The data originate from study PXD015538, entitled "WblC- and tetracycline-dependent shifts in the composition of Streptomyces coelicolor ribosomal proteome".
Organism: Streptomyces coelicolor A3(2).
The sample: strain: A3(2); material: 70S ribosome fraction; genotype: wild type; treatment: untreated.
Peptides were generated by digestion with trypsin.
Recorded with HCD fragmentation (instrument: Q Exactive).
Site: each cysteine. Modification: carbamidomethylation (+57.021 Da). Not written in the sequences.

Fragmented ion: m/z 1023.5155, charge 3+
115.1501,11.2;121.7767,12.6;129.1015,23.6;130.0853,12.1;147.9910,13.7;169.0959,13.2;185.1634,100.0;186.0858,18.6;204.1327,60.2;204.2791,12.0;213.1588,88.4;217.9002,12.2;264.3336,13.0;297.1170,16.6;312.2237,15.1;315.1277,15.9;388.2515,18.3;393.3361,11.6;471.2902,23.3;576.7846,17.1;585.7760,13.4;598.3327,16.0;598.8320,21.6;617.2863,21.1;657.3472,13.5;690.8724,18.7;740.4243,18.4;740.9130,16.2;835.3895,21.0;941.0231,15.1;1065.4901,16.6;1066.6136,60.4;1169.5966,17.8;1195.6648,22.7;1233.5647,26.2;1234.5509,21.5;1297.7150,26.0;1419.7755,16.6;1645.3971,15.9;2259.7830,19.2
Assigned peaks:
y1-H2O: 129.1015
y1-NH3: 130.0853
PA internal: 169.0959
a2: 185.1634
GQ internal: 186.0858
y2: 204.1327
b2: 213.1588
EGQ-H2O internal: 297.1170
b3: 312.2237
EGQ internal: 315.1277
y4: 388.2515
y5-CH4SO: 471.2902
b11^2: 598.3327
b11^2 isotope: 598.8320
y12^2: 617.2863
y7-CH4SO: 657.3472
b13^2: 690.8724
y8: 835.3895
y10: 1065.4901
b10: 1066.6136
b11: 1195.6648
y12: 1233.5647
Proposed peptide: VIVAEGDRIIEGQVLADGPATENGEM[Oxidation]ALGK [very likely]
Mods: oxidation on M26
Formula: C130H218N36O47S
Cleavages seen: 10 of 29
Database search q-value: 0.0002
Protein's organism: Streptomyces coelicolor
Precursor neutral mass: 3067.525 Da
Order not shown by the fragments: V1-I2, A4-I10, G12-Q13, V14-G18, P19-A20, T21-E22, N23-M26, A27-L28, G29-K30